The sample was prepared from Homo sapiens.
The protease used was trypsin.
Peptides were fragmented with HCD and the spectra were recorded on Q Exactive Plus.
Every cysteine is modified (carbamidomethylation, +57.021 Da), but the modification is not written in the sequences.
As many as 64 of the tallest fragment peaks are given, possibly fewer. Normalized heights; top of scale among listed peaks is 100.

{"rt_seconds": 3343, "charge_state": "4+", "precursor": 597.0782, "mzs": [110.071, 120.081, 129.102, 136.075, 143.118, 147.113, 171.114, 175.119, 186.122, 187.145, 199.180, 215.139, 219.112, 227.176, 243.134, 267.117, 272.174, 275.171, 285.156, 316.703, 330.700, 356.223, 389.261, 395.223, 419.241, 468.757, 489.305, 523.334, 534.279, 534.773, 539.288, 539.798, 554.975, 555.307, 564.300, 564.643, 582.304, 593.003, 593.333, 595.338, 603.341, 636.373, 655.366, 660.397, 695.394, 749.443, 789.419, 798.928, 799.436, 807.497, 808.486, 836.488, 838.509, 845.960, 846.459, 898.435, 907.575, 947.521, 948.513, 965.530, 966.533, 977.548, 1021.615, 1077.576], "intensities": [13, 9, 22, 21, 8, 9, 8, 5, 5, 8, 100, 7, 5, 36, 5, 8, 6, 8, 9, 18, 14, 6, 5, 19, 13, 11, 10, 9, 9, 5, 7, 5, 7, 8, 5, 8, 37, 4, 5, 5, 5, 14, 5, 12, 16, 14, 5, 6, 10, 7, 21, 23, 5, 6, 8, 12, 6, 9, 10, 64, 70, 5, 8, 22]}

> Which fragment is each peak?
175.12 = y1, 272.17 = y2, 419.24 = y3, 582.30 = y4, 695.39 = y5, 808.49 = y6, 1077.58 = y9, 539.29 = y9(2+), 603.34 = y10(2+), 798.93 = y13(2+), 171.11 = b2, 523.33 = b5, 660.40 = b6, 330.70 = b6(2+), 395.22 = b7(2+), 468.76 = b8(2+), 534.28 = b9(2+), 789.42 = b14(2+), 845.96 = b15(2+), 564.30 = b15(3+), 143.12 = a2, 110.07 = imm(H), 120.08 = imm(F), 136.08 = imm(Y), 799.44 = y13(2+) iso1, 846.46 = b15(2+) iso1

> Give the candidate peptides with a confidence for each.
* IGRPVHEFMLKPGDLLYFPR (confidence 0.99)

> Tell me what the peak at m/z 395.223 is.
Peak at m/z 395.223, assigned b7(2+): the first 7 residues (IGRPVHE), charge 2+.

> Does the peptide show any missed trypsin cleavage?
The peptide contains none.